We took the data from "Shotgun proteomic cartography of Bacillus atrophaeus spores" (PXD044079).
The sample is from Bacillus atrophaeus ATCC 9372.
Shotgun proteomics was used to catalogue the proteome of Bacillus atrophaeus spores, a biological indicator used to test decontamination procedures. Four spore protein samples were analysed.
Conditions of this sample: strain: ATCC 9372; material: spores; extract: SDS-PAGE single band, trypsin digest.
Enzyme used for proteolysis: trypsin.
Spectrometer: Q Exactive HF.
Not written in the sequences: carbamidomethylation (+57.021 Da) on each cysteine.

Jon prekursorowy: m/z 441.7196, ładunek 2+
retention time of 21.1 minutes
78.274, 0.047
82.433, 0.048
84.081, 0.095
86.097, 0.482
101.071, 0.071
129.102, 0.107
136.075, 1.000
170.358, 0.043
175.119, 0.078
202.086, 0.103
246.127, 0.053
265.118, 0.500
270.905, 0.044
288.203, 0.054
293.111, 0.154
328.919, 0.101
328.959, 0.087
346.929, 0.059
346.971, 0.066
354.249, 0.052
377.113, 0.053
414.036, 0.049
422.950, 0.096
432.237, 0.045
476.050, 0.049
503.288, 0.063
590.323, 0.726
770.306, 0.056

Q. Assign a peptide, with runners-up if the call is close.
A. YESSQIR [98%]

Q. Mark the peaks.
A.
ion	m/z
y(1)	175.119
y(2)	288.203
y(4)	503.288
y(5)	590.323
b(2)	293.111
a(2)	265.118
imm L/I	86.097
imm Q	101.071
imm Y	136.075

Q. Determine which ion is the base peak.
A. For m/z 136.075, the assignment is imm Y: the immonium ion of tyrosine.

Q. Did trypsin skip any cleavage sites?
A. None.

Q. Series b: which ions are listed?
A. b2.